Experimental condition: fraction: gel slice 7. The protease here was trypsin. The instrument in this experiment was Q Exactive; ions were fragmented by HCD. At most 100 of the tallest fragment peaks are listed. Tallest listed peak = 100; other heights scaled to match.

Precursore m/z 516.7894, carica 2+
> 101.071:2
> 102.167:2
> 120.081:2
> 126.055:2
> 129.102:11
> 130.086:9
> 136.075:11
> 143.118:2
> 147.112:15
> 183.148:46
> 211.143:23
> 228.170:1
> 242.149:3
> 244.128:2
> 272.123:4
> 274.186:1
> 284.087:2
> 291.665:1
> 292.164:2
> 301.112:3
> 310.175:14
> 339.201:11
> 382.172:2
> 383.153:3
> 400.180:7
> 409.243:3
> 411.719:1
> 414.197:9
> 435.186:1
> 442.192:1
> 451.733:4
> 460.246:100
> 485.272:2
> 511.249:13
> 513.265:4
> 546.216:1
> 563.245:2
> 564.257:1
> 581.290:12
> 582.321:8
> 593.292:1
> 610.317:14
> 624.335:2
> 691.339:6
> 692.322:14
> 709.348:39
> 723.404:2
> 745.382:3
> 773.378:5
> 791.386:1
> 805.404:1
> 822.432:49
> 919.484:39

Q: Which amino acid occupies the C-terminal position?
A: K, that is, lysine.

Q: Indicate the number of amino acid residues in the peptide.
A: Residue count: 9.

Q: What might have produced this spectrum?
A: LPPTLSNYK, confident

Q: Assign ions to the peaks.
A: [(129.102, "y1-H2O"), (130.086, "y1-NH3"), (136.075, "imm Y"), (147.112, "y1"), (183.148, "a2"), (211.143, "b2"), (292.164, "y2-H2O"), (310.175, "y2"), (409.243, "b4"), (411.719, "y7²⁺"), (451.733, "y8-NH3²⁺"), (460.246, "y8²⁺"), (511.249, "y4"), (513.265, "internal PTLSN"), (610.317, "internal PPTLSN"), (624.335, "y5"), (723.404, "b7"), (805.404, "y7-NH3"), (822.432, "y7"), (919.484, "y8")]

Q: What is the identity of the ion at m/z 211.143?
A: The identity of the m/z 211.143 peak is b2: the first 2 residues (LP), charge 1+.

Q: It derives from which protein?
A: Uncharacterized protein (DDB_G0281431, Q54TZ1, Dictyostelium discoideum), residues 8 to 16.

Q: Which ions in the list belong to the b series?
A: b2, b4 and b7.